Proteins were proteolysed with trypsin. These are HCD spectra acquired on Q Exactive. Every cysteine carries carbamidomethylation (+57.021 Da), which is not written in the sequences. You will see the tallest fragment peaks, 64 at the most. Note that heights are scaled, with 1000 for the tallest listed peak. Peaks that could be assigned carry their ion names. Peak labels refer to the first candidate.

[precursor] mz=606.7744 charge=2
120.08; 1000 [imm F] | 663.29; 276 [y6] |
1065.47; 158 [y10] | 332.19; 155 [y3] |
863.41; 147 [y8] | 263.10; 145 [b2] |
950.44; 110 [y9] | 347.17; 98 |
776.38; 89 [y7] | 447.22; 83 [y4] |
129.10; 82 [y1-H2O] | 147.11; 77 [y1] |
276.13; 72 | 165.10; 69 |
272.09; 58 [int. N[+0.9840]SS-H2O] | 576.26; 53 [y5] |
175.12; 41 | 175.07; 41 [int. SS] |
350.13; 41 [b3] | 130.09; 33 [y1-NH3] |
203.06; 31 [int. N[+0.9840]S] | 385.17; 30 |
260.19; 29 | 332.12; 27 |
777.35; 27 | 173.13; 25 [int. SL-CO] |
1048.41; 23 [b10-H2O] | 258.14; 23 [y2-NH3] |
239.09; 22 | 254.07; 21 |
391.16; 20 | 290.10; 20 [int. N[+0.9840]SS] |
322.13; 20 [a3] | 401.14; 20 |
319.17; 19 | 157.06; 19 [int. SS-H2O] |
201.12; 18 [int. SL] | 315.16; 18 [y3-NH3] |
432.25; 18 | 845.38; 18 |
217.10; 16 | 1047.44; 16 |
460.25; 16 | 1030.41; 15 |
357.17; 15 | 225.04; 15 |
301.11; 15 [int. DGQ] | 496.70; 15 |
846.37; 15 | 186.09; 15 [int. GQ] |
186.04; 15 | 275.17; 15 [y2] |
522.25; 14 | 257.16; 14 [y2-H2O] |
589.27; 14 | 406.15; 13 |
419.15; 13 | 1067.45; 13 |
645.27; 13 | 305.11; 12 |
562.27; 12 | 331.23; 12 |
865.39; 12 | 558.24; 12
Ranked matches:
- FN[+0.9840]SSLSEDGQK, 99%
Mods: deamidation on N2
Explained intensity: 78%
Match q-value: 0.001
Residues the ladder does not order: none